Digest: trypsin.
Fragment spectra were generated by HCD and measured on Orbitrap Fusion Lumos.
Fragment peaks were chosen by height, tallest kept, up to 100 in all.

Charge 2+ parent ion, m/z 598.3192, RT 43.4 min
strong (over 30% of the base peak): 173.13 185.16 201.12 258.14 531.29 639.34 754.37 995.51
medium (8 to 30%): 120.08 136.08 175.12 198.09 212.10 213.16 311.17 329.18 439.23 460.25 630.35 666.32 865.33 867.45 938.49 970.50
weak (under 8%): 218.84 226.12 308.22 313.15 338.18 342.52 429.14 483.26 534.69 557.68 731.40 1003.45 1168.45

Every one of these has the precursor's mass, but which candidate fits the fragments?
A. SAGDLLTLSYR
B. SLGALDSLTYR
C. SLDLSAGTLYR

Option B. Per candidate, the matched b and y ions number 3 for A, 11 for B and 4 for C.

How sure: 0.99
Ion assignments:
| m/z | ion |
|---|---|
| 136.08 | immonium Y |
| 173.13 | a2 |
| 175.12 | y1 |
| 201.12 | b2 |
| 258.14 | b3 |
| 311.17 | b4-H2O |
| 329.18 | b4 |
| 338.18 | y2 |
| 439.23 | y3 |
| 639.34 | y5 |
| 754.37 | y6 |
| 867.45 | y7 |
| 938.49 | y8 |
| 995.51 | y9 |